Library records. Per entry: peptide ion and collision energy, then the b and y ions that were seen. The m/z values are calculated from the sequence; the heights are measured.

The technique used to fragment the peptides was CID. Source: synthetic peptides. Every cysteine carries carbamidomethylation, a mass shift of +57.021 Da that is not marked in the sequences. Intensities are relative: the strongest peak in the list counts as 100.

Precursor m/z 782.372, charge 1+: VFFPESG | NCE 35
389.167 100 y4
394.213 3 b3
491.265 1 b4
536.235 51 y5
620.308 12 b5
683.304 1 y6
707.340 29 b6

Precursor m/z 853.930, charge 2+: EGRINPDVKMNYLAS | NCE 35
343.172 5 b3
391.693 3 b7^2
441.227 2 b8^2
453.234 3 y4
456.257 6 b4
463.244 1 y8^2
505.275 3 b9^2
520.758 1 y9^2
567.277 2 y5
569.284 1 y10^2
570.299 51 b5
626.306 1 y11^2
627.817 6 b11^2
667.352 4 b6
682.848 2 y12^2
698.318 3 y6
709.348 11 b12^2
760.898 4 y13^2
765.890 23 b13^2
782.379 92 b7
789.409 15 y14^2
801.409 45 b14^2
826.413 25 y7
881.448 100 b8
925.481 47 y8
1009.543 33 b9
1040.508 1 y9
1137.561 10 y10
1140.583 12 b10
1251.604 3 y11
1254.626 6 b11
1417.689 2 b12

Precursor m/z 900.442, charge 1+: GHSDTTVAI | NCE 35
397.147 2 b4
498.194 3 b5
504.303 2 y5
599.242 13 b6
698.310 100 b7
706.362 1 y7
769.348 75 b8

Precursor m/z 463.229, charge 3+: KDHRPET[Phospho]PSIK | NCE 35
147.113 5 y1
244.129 11 b2
260.197 8 y2
269.148 3 b4^2
313.151 2 y5^2
317.675 2 b5^2
347.229 3 y3
377.673 2 y6^2
381.188 5 b3
382.196 7 b6^2
426.199 19 y7^2
444.282 100 y4
472.703 4 b7^2
504.250 3 y8^2
521.229 3 b8^2
537.289 4 b4
564.745 36 b9^2
572.779 84 y9^2
621.287 32 b10^2
625.296 2 y5
630.293 45 y10^2
851.391 1 y7

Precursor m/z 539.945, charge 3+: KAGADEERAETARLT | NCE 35
443.225 3 b5
459.262 4 y8^2
523.783 21 y9^2
561.336 2 y5
572.267 4 b6
579.773 1 b11^2
588.304 16 y10^2
645.818 3 y11^2
681.336 3 y12^2
701.310 2 b7
709.847 31 y13^2
745.366 100 y14^2

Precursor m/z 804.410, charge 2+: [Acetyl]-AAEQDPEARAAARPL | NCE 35
413.256 22 y8^2
456.293 1 y4
526.304 100 y10^2
527.330 27 y5
598.367 5 y6
647.847 7 y12^2
690.337 15 b13^2
738.863 1 b14^2
747.887 17 y14^2
825.505 2 y8
1010.454 2 b9
1152.528 1 b11
1223.565 2 b12

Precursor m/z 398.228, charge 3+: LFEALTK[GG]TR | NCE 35
175.119 4 y1
259.656 13 y3^2
261.160 59 b2
276.167 46 y2
310.180 55 y4^2
366.722 18 y5^2
390.202 8 b3
459.258 15 b7^2
461.239 20 b4
466.762 83 y7^2
518.305 31 y3
540.296 100 y8^2
574.324 16 b5
619.352 30 y4
675.371 4 b6
732.436 4 y5
803.473 4 y6

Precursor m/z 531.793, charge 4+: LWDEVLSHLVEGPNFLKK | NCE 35
217.139 1 y5^3
300.171 8 b2
344.534 1 y9^3
402.242 6 y7^2
456.926 2 y12^3
494.621 3 y13^3
570.658 3 y15^3
572.840 1 y10^2
609.000 100 y16^3
641.369 1 y11^2
671.026 26 y17^3
684.885 6 y12^2
741.427 8 y13^2
790.962 8 y14^2
855.483 2 y15^2

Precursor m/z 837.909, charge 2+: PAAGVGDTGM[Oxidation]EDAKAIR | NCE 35
240.134 2 b3
288.203 4 y2
297.156 13 b4
359.240 16 y3
396.224 26 b5
453.246 5 b6
487.335 8 y4
503.753 2 y9^2
554.277 5 y10^2
558.372 70 y5
568.273 64 b7
611.790 1 y11^2
640.301 11 y12^2
658.793 2 b14^2
669.320 7 b8
673.399 20 y6
689.835 7 y13^2
694.312 2 b15^2
718.346 43 y14^2
726.342 2 b9
750.854 1 b16^2
753.865 76 y15^2
789.383 20 y16^2
802.442 16 y7
873.377 1 b10
949.477 8 y8
1002.420 6 b11
1006.499 27 y9
1107.546 100 y10
1117.447 39 b12
1188.484 4 b13
1222.573 19 y11
1279.595 94 y12
1316.579 16 b14
1378.663 10 y13
1387.616 6 b15
1435.685 8 y14
1500.700 17 b16
1506.722 4 y15

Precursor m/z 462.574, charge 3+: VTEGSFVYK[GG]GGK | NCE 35
147.113 1 y1
201.123 13 b2
261.156 16 y3
330.166 2 b3
333.682 17 y5^2
383.216 4 y6^2
456.751 29 y7^2
474.219 3 b5
500.267 1 y8^2
503.294 13 y4
528.777 15 y9^2
563.282 4 b9^2
593.299 100 y10^2
621.288 11 b6
643.822 68 y11^2
666.357 26 y5
720.356 6 b7
765.425 2 y6

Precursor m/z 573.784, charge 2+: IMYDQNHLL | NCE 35
245.186 21 y2
382.245 2 y3
408.195 4 b3
451.722 18 y7^2
496.288 5 y4
508.237 21 b8^2
517.242 13 y8^2
523.222 6 b4
624.346 7 y5
651.281 2 b5
739.373 16 y6
902.437 100 y7
1015.467 2 b8
1033.477 5 y8

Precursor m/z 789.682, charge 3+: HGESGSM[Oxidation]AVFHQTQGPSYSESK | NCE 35
234.145 10 y2
324.130 10 b3
351.629 7 b7^2
363.187 7 y3
387.148 7 b8^2
399.187 3 y7^2
411.162 7 b4
436.682 7 b9^2
450.219 28 y4
468.184 17 b5
510.216 7 b10^2
542.251 7 y10^2
555.216 14 b6
578.746 28 b11^2
606.281 7 y11^2
613.283 21 y5
642.775 38 b12^2
674.810 34 y12^2
693.299 31 b13^2
700.315 14 y6
702.251 14 b7
748.344 52 y13^2
757.328 79 b14^2
773.288 45 b8
797.368 17 y7
833.397 14 y15^2
834.365 3 b16^2
854.389 72 y8
872.357 28 b9
877.881 7 b17^2
950.431 28 y17^2
959.413 14 b18^2
978.941 21 y18^2
982.448 17 y9
1002.929 17 b19^2
1019.425 41 b10
1022.457 72 y19^2
1067.450 28 b20^2
1083.495 97 y10
1086.979 45 y20^2
1110.966 10 b21^2
1115.490 100 y21^2
1156.484 14 b11
1211.554 28 y11
1348.613 10 y12
1495.681 10 y13

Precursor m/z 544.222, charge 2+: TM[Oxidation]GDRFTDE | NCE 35
249.090 14 b2
263.087 17 y2
306.112 2 b3
362.658 3 b6^2
364.135 6 y3
413.182 7 b7^2
420.180 3 y7^2
421.139 6 b4
470.695 78 b8^2
493.698 8 y8^2
511.203 10 y4
577.240 8 b5
667.305 8 y5
724.308 16 b6
782.332 5 y6
825.356 29 b7
839.353 100 y7
940.383 22 b8
986.388 3 y8